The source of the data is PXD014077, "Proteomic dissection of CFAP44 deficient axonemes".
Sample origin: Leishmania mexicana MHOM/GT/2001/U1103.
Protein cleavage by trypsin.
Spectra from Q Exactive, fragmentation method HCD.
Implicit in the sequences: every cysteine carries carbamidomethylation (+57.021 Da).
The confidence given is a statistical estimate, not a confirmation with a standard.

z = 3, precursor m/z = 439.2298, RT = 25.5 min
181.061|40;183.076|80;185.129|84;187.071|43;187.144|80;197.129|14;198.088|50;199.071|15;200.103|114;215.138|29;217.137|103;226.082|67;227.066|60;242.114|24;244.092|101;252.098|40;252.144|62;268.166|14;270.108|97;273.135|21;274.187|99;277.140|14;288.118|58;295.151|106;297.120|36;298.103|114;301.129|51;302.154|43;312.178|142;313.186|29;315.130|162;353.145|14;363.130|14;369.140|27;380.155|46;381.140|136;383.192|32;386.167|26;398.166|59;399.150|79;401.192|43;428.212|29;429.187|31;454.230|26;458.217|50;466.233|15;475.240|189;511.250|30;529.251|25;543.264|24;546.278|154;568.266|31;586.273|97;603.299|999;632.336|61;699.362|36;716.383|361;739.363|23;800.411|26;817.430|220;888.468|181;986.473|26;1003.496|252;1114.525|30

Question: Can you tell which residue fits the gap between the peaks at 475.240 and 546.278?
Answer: The separation is 71.038, consistent with alanine (A) at residue mass 71.037.

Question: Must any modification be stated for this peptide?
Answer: No modification to report.

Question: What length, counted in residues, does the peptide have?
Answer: 12 amino acid residues.

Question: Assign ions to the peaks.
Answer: y_2 312.178 | y_3 475.240 | y_4 546.278 | y_5 603.299 | y_5^2 302.154 | y_6 716.383 | y_7 817.430 | y_8 888.468 | y_9 1003.496 | b_2 185.129 | b_3 313.186 | b_4 428.212 | y_2-17 295.151 | y_3-17 458.217 | y_4-17 529.251 | y_5-17 586.273 | y_6-17 699.362 | y_7-17 800.411 | y_9-17 986.473 | y_10-17 1114.525 | int DA 187.071 | int TL-28 187.144 | int TL-18 197.129 | int AQ 200.103 | int TL 215.138 | int QD 244.092 | int DAT-18 270.108 | int YH-28 273.135 | int DAT 288.118 | int YH 301.129 | int AQD 315.130 | int AQDA 386.167 | int GAYH 429.187

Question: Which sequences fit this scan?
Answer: IAQDATLGAYHR, 99%

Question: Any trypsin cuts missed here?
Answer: No site was missed.

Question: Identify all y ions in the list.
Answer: y2, y3, y4, y5, y6, y7, y8 and y9.

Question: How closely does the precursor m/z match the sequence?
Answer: Calculated m/z 439.2300 implies an error of -0.4 ppm.